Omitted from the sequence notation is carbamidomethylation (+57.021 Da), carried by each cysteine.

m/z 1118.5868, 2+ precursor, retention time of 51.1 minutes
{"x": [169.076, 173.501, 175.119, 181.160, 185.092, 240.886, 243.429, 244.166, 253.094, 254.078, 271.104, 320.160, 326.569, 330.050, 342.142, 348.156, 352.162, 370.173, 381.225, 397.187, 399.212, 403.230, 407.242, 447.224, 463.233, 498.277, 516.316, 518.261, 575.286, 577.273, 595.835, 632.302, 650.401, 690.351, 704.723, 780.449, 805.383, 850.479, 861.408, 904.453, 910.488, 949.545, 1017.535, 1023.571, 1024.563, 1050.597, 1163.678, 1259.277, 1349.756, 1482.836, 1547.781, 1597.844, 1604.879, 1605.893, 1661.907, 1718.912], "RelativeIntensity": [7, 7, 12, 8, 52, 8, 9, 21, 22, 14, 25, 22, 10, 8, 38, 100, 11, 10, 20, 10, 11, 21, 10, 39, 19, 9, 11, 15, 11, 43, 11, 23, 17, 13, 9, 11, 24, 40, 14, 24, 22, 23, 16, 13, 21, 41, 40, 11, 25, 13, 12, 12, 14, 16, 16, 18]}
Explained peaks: 348.156 [b3] | 185.092 [b2] | 1050.597 [y10] | 1163.678 [y11] | 850.479 [y8] | 447.224 [b4] | 1349.756 [y12] | 949.545 [y9] | 632.302 [b7] | 320.160 [a3] | 244.166 [y2] | 381.225 [y3] | 1718.912 [y17] | 650.401 [y6] | 1661.907 [y16] | 1605.893 [y15 13C] | 518.261 [b5] | 1604.879 [y15] | 575.286 [b6] | 407.242 [int. GIVH]
Peptide call: (+26.02)-TGYVAGGPSAWLTVAEGIVHPK (prob. 85%)
Modifications: an acetaldehyde adduct on the N-terminus
Calculated monoisotopic mass: 2235.1688 Da
Error: -4.4 ppm
Cleavages seen: 14 of 21
Observed mass: 2235.159 Da

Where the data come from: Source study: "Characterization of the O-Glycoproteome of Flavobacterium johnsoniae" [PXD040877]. Source species: Flavobacterium johnsoniae UW101. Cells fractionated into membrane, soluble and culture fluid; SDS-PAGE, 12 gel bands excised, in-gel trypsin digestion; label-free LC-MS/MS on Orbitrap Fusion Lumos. Protease for the digest: trypsin. Run on Orbitrap Fusion Lumos.